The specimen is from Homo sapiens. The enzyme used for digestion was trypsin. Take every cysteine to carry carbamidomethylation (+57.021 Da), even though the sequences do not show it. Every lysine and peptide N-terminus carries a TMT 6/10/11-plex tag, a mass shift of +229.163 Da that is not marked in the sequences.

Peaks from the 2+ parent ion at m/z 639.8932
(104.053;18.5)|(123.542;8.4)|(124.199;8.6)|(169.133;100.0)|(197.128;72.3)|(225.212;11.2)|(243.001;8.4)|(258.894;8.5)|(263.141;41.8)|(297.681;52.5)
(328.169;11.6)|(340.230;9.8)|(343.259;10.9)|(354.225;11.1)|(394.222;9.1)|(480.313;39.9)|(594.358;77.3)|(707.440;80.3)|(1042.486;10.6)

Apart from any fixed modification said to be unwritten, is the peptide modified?
None to report.

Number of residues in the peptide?
It contains 9 residues.

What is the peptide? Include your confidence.
IHNLIPVML
Certainty: 98%

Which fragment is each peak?
mz,ion
263.141,y(2)
343.259,b(1)
480.313,b(2)
594.358,b(3)
707.440,b(4)
354.225,b(4)(2+)
169.133,int PV-28
197.128,int PV
328.169,int PVM
104.053,imm. M